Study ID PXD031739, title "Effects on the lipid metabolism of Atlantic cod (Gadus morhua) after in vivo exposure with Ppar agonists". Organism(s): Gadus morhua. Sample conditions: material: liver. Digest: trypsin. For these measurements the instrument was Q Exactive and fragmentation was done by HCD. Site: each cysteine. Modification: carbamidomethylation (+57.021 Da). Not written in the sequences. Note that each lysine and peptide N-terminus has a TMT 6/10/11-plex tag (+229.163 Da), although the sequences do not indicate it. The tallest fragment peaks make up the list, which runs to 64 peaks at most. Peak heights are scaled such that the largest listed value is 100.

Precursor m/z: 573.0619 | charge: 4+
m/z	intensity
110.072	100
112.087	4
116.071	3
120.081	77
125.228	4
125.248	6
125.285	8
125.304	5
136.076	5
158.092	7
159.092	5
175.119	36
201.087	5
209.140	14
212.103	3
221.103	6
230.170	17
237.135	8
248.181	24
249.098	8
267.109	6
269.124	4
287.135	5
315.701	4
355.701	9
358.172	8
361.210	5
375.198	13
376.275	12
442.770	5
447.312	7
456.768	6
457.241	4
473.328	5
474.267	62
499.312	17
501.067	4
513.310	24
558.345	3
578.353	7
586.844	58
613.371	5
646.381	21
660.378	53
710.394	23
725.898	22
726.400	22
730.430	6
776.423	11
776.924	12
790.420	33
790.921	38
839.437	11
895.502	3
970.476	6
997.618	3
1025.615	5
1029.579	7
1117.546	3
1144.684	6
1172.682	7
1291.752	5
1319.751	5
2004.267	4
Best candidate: MLRPGGALFFMEHVVAER [near certain]
Precursor error: +2.6 ppm | Matched intensity: 79% | Bond coverage: 11 of 17 | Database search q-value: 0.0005 | From protein: Thiol methyltransferase 1A, tandem duplicate 3 (LOC115557257, A0A8C4Z062) | Measured neutral mass: 2288.218 Da
Marked peaks: immonium H at 110.072, immonium R-NH3 at 112.087, immonium F at 120.081, y1-NH3 at 158.092, y1 at 175.119, int. AE at 201.087, int. HV-CO at 209.140, int. PGG at 212.103, cleaved tag at 230.170, int. HV at 237.135, int. EH-H2O at 249.098, int. EH at 267.109, y2-NH3 at 287.135, b3(2+) at 315.701, y6(2+) at 355.701, y3-NH3 at 358.172, b1 at 361.210, y3 at 375.198, b7(2+) at 456.768, y4-NH3 at 457.241, y4 at 474.267, b8(2+) at 513.310, b9(2+) at 586.844, b3-NH3 at 613.371, b10(2+) at 660.378, y6 at 710.394, b11(2+) at 725.898, b11(2+) M+1 at 726.400, b12(2+) at 790.420, b12(2+) M+1 at 790.921, y7 at 839.437, b7-NH3 at 895.502, y8 at 970.476, a8 at 997.618, b8 at 1025.615, y9 at 1117.546, a9 at 1144.684, b9 at 1172.682, a10 at 1291.752, b10 at 1319.751